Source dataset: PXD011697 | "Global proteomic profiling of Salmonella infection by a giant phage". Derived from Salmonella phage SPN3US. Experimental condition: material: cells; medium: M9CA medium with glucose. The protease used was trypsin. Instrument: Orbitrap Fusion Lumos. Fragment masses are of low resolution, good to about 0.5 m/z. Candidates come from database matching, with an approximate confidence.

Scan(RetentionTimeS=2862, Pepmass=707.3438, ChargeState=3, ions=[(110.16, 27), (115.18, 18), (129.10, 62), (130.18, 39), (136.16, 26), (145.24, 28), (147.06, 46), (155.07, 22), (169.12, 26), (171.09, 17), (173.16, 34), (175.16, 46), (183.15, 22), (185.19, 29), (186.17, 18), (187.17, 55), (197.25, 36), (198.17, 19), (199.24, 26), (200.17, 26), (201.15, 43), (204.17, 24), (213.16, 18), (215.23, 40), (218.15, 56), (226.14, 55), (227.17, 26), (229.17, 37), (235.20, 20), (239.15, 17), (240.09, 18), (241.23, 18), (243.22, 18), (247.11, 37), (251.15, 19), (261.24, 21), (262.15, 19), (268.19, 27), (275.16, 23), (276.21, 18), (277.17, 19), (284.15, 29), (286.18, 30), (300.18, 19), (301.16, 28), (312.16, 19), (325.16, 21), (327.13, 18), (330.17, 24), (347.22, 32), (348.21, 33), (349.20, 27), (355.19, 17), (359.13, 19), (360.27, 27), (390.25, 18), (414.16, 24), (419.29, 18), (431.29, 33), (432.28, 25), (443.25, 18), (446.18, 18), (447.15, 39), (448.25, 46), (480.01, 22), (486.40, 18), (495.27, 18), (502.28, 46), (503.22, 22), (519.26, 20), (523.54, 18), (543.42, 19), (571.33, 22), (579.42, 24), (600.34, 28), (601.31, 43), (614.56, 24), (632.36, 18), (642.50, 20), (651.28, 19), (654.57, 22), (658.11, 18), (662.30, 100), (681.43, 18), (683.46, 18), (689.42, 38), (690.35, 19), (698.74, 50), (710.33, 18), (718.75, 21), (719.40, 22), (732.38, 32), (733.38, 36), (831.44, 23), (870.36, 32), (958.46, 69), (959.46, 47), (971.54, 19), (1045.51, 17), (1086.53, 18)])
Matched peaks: 175.16 y1+; 360.27 y2+; 431.29 y3+; 502.28 y4+; 601.31 y5+; 732.38 y6+; 958.46 y8+; 1045.51 y9+; 523.54 y9++; 173.16 b2+; 286.18 b3+; 571.33 b6+; 155.07 b2-H2O+; 268.19 b3-H2O+; 959.46 y8+ M+1
Likeliest peptide: ATIDGLENM(ox)NSPEMVAAK(cam)R
Confidence in the match: likely, 75%